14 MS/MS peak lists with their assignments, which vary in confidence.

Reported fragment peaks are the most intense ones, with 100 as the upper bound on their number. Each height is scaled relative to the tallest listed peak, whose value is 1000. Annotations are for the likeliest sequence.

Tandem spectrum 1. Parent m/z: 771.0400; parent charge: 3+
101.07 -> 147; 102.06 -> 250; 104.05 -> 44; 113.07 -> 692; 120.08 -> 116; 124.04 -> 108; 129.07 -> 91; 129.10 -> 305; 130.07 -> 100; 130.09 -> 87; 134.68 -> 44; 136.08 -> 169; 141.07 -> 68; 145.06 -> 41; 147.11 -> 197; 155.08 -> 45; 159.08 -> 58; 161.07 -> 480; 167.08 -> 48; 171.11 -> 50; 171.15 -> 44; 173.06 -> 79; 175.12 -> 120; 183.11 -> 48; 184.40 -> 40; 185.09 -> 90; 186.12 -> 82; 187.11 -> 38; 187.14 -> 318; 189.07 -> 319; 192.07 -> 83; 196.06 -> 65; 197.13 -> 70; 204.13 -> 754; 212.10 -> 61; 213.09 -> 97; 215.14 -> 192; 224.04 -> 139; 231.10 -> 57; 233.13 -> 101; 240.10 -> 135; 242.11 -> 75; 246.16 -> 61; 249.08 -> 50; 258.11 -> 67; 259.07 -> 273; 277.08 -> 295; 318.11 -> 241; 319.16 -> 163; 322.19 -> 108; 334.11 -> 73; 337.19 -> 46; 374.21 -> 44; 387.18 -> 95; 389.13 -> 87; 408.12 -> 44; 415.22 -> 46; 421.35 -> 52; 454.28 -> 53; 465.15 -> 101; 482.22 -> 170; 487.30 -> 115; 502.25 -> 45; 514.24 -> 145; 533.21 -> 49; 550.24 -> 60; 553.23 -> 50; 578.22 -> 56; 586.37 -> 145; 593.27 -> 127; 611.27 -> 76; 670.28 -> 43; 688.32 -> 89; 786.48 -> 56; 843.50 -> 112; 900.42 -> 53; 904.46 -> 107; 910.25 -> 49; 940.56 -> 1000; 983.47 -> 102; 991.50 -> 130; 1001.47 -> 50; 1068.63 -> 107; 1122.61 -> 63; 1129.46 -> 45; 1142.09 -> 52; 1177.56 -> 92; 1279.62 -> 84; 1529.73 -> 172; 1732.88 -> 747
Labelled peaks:
| m/z | ion |
|---|---|
| 147.11 | y1 +K |
| 204.13 | y2 +G |
| 319.16 | y3 +D |
| 482.22 | y4 +Y |
| 611.27 | y5 +E |
| 1732.88 | y15 |
| 189.07 | b2 +GM |
| 318.11 | b3 +E |
| 465.15 | b4 +M[+15.9949] |
| 129.10 | y1-H2O |
| 130.09 | y1-NH3 |
| 186.12 | y2-H2O |
| 187.11 | y2-NH3 |
| 514.24 | b5-CH4SO |
| 161.07 | a2 |
| 454.28 | internal PSLR |
| 102.06 | imm E |
| 104.05 | imm M |
| 136.08 | imm Y |
Rank 1: GMEM[+15.9949]LPSLRPTEVEIEYDGK with an M+1 precursor
Probability correct: 98%
Mods: oxidation on M4 | Chemical formula: C99H160N24O35S2 | Monoisotopic mass: 2309.0919 Da

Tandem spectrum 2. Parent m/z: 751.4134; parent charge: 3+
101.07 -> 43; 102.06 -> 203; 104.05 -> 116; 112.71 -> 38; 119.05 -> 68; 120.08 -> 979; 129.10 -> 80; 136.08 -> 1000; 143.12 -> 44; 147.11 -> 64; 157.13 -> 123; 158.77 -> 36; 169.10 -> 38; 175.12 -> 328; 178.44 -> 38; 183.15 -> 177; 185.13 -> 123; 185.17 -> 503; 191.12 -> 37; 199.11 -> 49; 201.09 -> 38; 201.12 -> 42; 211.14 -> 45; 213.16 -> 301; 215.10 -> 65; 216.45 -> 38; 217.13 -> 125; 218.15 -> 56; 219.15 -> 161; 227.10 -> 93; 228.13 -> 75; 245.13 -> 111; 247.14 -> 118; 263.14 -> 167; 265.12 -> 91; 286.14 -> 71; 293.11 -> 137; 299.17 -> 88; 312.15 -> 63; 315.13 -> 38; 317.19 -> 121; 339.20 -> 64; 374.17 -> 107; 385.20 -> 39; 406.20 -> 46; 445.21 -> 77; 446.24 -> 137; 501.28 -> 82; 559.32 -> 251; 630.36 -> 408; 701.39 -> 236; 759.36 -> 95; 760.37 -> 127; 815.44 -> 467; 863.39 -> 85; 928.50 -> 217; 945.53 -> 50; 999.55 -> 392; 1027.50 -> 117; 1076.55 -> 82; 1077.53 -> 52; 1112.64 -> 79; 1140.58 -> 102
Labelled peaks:
| m/z | ion |
|---|---|
| 175.12 | y1 +R |
| 317.19 | y3 +AA |
| 446.24 | y4 +E |
| 559.32 | y5 +I |
| 630.36 | y6 +A |
| 701.39 | y7 +A |
| 815.44 | y8 +N |
| 999.55 | y10 +AL |
| 1112.64 | y11 +L |
| 213.16 | b2 +VI |
| 385.20 | b4 +N[+0.9840]G |
| 1027.50 | b10 |
| 1140.58 | b11 +L |
| 185.17 | a2 |
| 286.14 | internal IN[+0.9840]G |
| 101.07 | imm Q |
| 102.06 | imm E |
Rank 1: VIN[+0.9840]GIADQTNLLALNAAIEAAR
Probability correct: 90%
Mods: deamidation on N3 | Chemical formula: C97H166N28O33 | Monoisotopic mass: 2251.2172 Da

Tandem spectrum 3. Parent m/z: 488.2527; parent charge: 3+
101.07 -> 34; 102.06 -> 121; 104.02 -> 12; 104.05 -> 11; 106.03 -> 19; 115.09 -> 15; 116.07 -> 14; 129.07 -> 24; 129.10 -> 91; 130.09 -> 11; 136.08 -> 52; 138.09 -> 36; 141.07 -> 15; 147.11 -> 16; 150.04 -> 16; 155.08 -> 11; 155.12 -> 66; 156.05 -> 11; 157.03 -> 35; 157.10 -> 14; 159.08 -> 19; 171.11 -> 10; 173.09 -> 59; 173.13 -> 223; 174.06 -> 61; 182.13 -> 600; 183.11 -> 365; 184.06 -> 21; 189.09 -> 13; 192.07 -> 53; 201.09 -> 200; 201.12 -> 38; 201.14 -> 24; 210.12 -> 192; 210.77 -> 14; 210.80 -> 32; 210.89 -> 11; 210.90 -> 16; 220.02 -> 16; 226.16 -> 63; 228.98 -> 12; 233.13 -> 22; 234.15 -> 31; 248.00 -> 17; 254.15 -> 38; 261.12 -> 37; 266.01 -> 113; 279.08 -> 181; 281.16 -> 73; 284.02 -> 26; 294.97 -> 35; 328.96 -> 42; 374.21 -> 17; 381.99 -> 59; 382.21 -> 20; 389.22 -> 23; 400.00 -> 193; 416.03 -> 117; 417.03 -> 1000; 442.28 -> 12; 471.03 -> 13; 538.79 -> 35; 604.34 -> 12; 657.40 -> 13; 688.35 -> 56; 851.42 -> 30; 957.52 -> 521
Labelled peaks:
| m/z | ion |
|---|---|
| 147.11 | y1 +K |
| 234.15 | y2 +S |
| 688.35 | y6 |
| 851.42 | y7 +Y |
| 538.79 | y9++ +PK |
| 201.12 | b2 +SL |
| 129.10 | y1-H2O |
| 130.09 | y1-NH3 |
| 173.09 | y3-H2O++ |
| 183.11 | b2-H2O |
| 173.13 | a2 |
| 102.06 | imm E |
| 136.08 | imm Y |
Rank 1: SLGEPKYPVEESK
Probability correct: 65%

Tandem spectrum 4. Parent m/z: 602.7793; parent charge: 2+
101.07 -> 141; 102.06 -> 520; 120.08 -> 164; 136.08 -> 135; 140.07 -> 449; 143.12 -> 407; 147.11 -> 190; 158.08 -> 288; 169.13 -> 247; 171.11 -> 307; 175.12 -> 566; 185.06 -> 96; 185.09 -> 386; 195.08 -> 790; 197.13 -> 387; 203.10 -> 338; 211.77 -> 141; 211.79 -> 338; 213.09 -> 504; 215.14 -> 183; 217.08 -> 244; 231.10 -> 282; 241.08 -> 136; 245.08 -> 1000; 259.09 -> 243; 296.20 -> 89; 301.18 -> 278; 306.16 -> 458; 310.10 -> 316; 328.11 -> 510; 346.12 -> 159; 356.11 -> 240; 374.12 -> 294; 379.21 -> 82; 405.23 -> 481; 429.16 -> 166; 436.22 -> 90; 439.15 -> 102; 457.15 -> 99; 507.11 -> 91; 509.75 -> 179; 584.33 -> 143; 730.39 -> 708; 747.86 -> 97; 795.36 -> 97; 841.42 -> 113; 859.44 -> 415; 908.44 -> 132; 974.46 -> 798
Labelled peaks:
| m/z | ion |
|---|---|
| 175.12 | y1 +R |
| 306.16 | y2 +M |
| 405.23 | y3 +V |
| 301.18 | y5++ +PV |
| 730.39 | y6 +Q[+0.9840] |
| 859.44 | y7 +E |
| 974.46 | y8 +D |
| 231.10 | b2 +ET |
| 346.12 | b3 +D |
| 841.42 | y7-H2O |
| 213.09 | b2-H2O |
| 328.11 | b3-H2O |
| 102.06 | a1 |
| 203.10 | a2 |
| 169.13 | internal PV-CO |
| 197.13 | internal PV |
| 217.08 | internal TD |
| 241.08 | internal EQ[+0.9840]-H2O |
| 245.08 | internal DE |
| 259.09 | internal EQ[+0.9840] |
| 296.20 | internal PVV |
| 356.11 | internal DEQ[+0.9840]-H2O |
| 374.12 | internal DEQ[+0.9840] |
Rank 1: ETDEQ[+0.9840]PVVMR
Probability correct: 99%
Mods: deamidation on Q5 | Chemical formula: C49H81N13O20S | Monoisotopic mass: 1203.5442 Da

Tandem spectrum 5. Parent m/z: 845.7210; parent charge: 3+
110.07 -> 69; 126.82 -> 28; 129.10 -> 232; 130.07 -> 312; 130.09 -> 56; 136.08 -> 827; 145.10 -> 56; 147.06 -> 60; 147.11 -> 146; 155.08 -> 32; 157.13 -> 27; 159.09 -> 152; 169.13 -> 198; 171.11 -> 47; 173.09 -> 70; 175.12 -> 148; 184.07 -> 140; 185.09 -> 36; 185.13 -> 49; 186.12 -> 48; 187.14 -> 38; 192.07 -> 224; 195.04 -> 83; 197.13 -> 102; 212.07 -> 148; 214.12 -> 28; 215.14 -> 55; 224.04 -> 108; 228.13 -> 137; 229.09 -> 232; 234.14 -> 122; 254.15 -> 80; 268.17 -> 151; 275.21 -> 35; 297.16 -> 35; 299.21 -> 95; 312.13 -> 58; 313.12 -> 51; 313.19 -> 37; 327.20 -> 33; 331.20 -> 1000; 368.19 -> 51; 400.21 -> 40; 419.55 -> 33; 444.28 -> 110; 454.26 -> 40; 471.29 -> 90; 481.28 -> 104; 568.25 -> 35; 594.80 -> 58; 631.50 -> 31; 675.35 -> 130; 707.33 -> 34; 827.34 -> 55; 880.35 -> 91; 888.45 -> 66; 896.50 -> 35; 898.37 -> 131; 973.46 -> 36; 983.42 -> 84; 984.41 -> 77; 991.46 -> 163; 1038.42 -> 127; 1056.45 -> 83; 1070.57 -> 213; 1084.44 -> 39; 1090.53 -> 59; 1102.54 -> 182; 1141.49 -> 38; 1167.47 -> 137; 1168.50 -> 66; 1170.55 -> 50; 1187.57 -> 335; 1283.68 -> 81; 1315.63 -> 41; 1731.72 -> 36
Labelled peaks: -
Rank 1: unknown

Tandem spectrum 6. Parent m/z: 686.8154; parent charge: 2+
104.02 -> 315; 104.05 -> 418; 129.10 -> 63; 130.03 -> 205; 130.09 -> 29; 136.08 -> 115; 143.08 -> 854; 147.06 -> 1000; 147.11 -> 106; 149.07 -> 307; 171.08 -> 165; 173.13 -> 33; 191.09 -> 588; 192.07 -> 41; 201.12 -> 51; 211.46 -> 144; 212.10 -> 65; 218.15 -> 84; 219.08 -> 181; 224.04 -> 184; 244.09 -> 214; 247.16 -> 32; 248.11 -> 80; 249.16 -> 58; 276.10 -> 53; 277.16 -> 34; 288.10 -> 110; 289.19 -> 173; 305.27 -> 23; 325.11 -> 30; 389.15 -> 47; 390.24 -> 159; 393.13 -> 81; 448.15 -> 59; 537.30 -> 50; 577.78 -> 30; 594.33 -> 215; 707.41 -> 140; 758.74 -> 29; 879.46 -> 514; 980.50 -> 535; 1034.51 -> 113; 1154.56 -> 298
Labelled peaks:
| m/z | ion |
|---|---|
| 147.11 | y1 +K |
| 218.15 | y2 +A |
| 289.19 | y3 +A |
| 390.24 | y4 +T |
| 594.33 | y6 +GF |
| 707.41 | y7 +L |
| 879.46 | y9 +GD |
| 980.50 | y10 +T |
| 1154.56 | y11 +C[+71.0371] |
| 577.78 | y11++ |
| 219.08 | b2 +SM |
| 393.13 | b3 +C[+71.0371] |
| 129.10 | y1-H2O |
| 130.09 | y1-NH3 |
| 201.12 | y2-NH3 |
| 191.09 | a2 |
| 143.08 | internal AA |
| 248.11 | internal C[+71.0371]T-CO |
| 276.10 | internal C[+71.0371]T |
| 448.15 | internal C[+71.0371]TGD |
| 104.05 | imm M |
Rank 1: SMC[+71.0371]TGDLGFTAAK
Probability correct: 90%

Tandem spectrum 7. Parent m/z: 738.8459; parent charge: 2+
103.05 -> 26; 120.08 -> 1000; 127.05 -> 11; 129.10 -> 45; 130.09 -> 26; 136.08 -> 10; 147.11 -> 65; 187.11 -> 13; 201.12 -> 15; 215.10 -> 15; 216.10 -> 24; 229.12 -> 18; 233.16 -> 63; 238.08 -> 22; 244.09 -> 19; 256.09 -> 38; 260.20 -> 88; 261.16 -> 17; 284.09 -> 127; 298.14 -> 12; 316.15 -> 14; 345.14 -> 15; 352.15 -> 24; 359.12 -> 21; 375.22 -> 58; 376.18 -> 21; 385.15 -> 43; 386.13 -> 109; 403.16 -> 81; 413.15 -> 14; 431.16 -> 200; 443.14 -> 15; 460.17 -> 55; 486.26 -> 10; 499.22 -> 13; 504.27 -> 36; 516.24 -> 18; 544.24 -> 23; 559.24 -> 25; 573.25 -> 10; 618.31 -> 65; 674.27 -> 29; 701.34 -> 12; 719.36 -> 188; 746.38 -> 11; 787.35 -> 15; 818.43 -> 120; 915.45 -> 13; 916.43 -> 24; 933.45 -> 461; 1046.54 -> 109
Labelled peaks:
| m/z | ion |
|---|---|
| 147.11 | y1 +K |
| 260.20 | y2 +L |
| 375.22 | y3 +D |
| 504.27 | y4 +E |
| 618.31 | y5 +N |
| 719.36 | y6 +T |
| 818.43 | y7 +V |
| 933.45 | y8 +D |
| 1046.54 | y9 +I |
| 284.09 | b3 +N[-17.0265]GE |
| 431.16 | b4 +F |
| 544.24 | b5 +I |
| 129.10 | y1-H2O |
| 130.09 | y1-NH3 |
| 486.26 | y4-H2O |
| 701.34 | y6-H2O |
| 915.45 | y8-H2O |
| 916.43 | y8-NH3 |
| 413.15 | b4-H2O |
| 127.05 | a2 |
| 256.09 | a3 |
| 403.16 | a4 |
| 516.24 | a5 |
| 187.11 | internal DV-CO |
| 201.12 | internal VT |
| 215.10 | internal DV |
| 216.10 | internal TN |
| 229.12 | internal ID |
| 233.16 | internal FI-CO |
| 244.09 | internal NE |
| 261.16 | internal FI |
| 298.14 | internal DVT-H2O |
| 316.15 | internal DVT |
| 345.14 | internal TNE |
| 359.12 | internal NED |
| 376.18 | internal FID |
| 460.17 | internal TNED |
| 120.08 | imm F |
Rank 1: N[-17.0265]GEFIDVTNEDLK
Probability correct: 70%

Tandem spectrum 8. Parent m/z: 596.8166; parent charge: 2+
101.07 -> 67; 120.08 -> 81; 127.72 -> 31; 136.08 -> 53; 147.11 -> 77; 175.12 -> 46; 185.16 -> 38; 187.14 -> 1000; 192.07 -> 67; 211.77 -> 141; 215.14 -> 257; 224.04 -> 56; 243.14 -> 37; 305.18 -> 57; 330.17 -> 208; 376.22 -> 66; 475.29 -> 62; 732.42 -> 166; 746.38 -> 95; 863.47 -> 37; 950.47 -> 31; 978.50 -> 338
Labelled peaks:
| m/z | ion |
|---|---|
| 147.11 | y1 +K |
| 305.18 | y3 +GT |
| 376.22 | y4 +A |
| 475.29 | y5 +V |
| 732.42 | y8 +GTV |
| 863.47 | y9 +M |
| 978.50 | y10 +D |
| 215.14 | b2 +TL |
| 330.17 | b3 +D |
| 187.14 | a2 |
Rank 1: TLDMGTVVAGTK
Probability correct: 99%
Mods: none | Chemical formula: C50H89N13O18S | Monoisotopic mass: 1191.6169 Da

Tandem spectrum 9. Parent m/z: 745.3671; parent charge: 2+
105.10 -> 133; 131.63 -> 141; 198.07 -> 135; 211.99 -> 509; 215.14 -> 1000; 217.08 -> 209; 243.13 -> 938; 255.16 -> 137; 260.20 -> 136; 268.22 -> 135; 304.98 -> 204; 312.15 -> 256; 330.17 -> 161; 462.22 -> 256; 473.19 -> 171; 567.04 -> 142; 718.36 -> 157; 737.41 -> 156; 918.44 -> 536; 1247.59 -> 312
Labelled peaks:
| m/z | ion |
|---|---|
| 462.22 | y4 |
| 718.36 | y6 +LE[+14.0157] |
| 918.44 | y8 +AE |
| 1247.59 | y11 +SEI |
| 243.13 | b2 +IE |
| 330.17 | b3 +S |
| 312.15 | b3-H2O |
| 215.14 | a2 |
| 217.08 | internal ES |
Rank 1: IESEIAELE[+14.0157]GEEK
Probability correct: 35%

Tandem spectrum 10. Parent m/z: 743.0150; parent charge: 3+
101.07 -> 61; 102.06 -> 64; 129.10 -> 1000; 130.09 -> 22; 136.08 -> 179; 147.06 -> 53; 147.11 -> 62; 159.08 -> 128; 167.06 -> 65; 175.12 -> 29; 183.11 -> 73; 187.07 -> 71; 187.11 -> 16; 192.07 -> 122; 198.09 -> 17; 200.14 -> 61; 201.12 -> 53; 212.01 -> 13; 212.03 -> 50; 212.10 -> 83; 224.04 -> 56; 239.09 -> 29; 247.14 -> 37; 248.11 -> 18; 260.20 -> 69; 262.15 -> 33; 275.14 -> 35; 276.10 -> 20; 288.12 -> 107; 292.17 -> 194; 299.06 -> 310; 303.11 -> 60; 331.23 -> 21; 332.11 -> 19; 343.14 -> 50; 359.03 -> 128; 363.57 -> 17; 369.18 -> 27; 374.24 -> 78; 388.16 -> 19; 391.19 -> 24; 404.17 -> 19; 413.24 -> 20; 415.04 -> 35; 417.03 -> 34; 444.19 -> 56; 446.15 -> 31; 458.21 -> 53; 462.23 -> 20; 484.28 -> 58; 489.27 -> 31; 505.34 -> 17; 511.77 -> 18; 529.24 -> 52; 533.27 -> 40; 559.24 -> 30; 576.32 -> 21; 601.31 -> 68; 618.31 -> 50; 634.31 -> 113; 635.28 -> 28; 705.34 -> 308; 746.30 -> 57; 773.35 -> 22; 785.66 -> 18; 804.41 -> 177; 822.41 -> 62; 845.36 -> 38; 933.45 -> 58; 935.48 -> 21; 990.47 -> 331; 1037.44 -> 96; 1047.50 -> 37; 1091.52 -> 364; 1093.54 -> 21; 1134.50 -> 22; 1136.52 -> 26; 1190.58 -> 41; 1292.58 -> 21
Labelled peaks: -
Rank 1: no peptide assigned

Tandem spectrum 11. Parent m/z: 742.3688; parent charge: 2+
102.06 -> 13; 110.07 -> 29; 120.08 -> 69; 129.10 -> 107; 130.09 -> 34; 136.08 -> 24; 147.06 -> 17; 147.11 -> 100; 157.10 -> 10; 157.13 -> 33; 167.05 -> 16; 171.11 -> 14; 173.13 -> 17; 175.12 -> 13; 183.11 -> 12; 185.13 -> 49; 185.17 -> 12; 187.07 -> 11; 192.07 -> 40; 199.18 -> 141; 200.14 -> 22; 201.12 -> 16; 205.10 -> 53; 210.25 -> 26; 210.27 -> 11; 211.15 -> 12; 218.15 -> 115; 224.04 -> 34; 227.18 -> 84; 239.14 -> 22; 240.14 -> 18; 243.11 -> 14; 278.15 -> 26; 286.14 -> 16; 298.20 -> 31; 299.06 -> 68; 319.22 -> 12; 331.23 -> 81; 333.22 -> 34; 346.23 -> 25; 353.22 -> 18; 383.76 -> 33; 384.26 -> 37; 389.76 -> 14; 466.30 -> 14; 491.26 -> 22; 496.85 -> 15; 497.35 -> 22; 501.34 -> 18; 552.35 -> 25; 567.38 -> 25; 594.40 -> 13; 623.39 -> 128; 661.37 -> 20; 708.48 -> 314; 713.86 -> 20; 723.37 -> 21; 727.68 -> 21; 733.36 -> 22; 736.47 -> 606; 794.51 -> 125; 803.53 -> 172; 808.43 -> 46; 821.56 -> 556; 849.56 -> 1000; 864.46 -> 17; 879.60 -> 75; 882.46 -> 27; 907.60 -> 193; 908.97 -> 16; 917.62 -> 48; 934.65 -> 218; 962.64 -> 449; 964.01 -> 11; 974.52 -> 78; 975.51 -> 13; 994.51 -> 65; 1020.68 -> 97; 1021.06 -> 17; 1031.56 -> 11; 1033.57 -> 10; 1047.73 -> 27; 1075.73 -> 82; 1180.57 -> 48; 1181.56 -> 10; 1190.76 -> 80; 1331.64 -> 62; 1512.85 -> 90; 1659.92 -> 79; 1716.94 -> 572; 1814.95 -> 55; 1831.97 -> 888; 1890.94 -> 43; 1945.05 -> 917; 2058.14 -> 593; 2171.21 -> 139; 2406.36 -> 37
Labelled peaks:
| m/z | ion |
|---|---|
| 147.11 | y1 +K |
| 278.15 | y2 +M |
| 491.26 | y4 +NV |
| 661.37 | y6 +GI |
| 808.43 | y7 +F |
| 994.51 | y9 +N[+0.9840]A |
| 1180.57 | y11 +GE |
| 205.10 | b2 +FG |
| 129.10 | y1-H2O |
| 130.09 | y1-NH3 |
| 733.36 | precursor-H2O++ |
| 102.06 | imm E |
| 120.08 | imm F |
Rank 1: FGVGEN[+0.9840]AFGINVMK
Probability correct: 75%

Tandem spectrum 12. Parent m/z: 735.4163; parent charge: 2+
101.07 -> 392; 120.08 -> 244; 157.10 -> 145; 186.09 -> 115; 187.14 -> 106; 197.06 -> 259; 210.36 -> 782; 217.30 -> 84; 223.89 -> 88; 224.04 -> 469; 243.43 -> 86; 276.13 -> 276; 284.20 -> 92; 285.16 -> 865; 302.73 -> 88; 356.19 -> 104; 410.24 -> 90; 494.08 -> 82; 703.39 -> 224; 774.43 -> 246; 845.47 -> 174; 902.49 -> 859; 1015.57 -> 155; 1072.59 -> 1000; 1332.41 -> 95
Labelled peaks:
| m/z | ion |
|---|---|
| 703.39 | y6 |
| 774.43 | y7 +A |
| 845.47 | y8 +A |
| 902.49 | y9 +G |
| 1015.57 | y10 +L |
| 1072.59 | y11 +G |
| 157.10 | b2 +VG |
| 285.16 | b3 +Q |
| 186.09 | internal GQ |
| 284.20 | internal IGL |
| 356.19 | internal GQIG |
| 101.07 | imm Q |
Rank 1: VGQIGLGAAGVAIC[+71.0371]R[+14.0157]
Probability correct: 35%

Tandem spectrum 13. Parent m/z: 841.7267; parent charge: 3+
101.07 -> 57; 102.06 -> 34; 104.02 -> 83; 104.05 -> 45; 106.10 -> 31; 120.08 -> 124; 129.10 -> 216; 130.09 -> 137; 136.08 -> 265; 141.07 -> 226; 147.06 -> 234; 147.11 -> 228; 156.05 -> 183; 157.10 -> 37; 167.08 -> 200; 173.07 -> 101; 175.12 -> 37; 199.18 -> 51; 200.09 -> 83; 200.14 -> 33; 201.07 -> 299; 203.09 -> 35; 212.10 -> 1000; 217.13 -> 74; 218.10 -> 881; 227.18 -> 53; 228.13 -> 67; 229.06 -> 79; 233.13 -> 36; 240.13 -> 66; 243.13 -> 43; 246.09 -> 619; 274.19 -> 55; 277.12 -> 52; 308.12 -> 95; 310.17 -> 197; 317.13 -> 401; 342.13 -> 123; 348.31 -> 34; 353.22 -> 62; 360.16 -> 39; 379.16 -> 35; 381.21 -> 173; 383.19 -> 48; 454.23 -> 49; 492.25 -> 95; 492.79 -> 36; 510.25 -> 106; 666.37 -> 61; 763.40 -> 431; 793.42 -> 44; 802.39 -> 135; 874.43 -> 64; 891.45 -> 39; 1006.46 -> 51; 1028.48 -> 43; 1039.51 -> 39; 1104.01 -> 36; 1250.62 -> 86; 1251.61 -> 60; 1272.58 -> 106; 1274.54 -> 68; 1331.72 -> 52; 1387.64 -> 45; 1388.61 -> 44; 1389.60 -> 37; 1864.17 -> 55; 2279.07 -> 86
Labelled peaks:
| m/z | ion |
|---|---|
| 147.11 | y1 +K |
| 310.17 | y2 +Y |
| 381.21 | y3 +A |
| 510.25 | y4 +E |
| 763.40 | y7 +PGV |
| 891.45 | y8 +Q |
| 1028.48 | y9 +D[+21.9819] |
| 1272.58 | y11 +PF |
| 1104.01 | y20++ |
| 246.09 | b2 +AC[+71.0371] |
| 317.13 | b3 +A |
| 1251.61 | b12 |
| 129.10 | y1-H2O |
| 130.09 | y1-NH3 |
| 492.25 | y4-H2O |
| 874.43 | y8-NH3 |
| 218.10 | a2 |
| 157.10 | internal GV |
| 199.18 | internal LL-CO |
| 203.09 | internal AM |
| 212.10 | internal NP |
| 227.18 | internal LL |
| 308.12 | internal SGY |
| 383.19 | internal PGVE |
| 101.07 | imm Q |
| 102.06 | imm E |
| 104.05 | imm M |
| 120.08 | imm F |
| 136.08 | imm Y |
Rank 1: AC[+71.0371]AMSGYLLGVNPFDQPGVEAYK with a sodium ion in place of a proton (+21.982 Da) (unlocalised)
Probability correct: 40%

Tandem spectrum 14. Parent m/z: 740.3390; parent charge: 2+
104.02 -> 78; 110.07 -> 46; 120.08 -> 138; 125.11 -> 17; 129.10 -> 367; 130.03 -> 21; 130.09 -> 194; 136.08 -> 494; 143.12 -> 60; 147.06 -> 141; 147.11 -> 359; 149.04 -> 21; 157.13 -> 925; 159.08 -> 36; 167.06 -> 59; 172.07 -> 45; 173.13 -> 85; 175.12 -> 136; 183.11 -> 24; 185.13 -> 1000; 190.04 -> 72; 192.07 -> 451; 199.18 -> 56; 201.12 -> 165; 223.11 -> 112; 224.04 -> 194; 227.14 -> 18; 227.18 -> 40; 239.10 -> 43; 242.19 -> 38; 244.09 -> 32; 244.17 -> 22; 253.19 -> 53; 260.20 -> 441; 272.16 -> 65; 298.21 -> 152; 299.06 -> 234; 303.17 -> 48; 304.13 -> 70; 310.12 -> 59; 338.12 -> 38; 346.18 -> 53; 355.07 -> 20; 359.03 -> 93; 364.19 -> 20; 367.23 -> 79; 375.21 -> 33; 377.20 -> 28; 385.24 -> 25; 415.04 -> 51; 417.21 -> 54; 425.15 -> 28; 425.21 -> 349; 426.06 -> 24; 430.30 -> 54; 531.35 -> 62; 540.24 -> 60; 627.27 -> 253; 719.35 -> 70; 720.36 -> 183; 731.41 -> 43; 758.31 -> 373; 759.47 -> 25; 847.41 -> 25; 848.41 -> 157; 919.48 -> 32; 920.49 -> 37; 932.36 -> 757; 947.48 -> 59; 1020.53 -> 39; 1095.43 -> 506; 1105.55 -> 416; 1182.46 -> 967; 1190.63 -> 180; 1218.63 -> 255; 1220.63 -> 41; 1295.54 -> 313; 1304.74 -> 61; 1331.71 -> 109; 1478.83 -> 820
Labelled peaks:
| m/z | ion |
|---|---|
| 175.12 | y1 +R |
| 425.21 | y3 +SY |
| 540.24 | y4 +D |
| 627.27 | y5 +S |
| 758.31 | y6 +M |
| 932.36 | y7 +C[+71.0371] |
| 1095.43 | y8 +Y |
| 1182.46 | y9 +S |
| 1295.54 | y10 +L |
| 185.13 | b2 +AL |
| 298.21 | b3 +L |
| 385.24 | b4 +S |
| 367.23 | b4-H2O |
| 157.13 | a2 |
| 173.13 | internal LS-CO |
| 183.11 | internal LS-H2O |
| 199.18 | internal LL-CO |
| 201.12 | internal LS |
| 227.18 | internal LL |
| 346.18 | internal LSY-H2O |
| 364.19 | internal LSY |
| 136.08 | imm Y |
Rank 1: ALLSYC[+71.0371]MSDSYR
Probability correct: 90%

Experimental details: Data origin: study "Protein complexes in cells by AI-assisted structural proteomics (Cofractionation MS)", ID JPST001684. Sample organism: Bacillus subtilis subsp. subtilis str. 168. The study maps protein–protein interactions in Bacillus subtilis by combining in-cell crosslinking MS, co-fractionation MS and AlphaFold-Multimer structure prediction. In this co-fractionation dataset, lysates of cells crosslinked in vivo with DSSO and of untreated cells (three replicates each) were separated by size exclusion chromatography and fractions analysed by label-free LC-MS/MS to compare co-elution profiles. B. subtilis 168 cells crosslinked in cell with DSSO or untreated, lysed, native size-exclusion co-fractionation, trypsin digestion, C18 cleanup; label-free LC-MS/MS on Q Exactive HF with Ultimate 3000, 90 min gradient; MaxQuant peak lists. The peptides come from proteins digested with trypsin.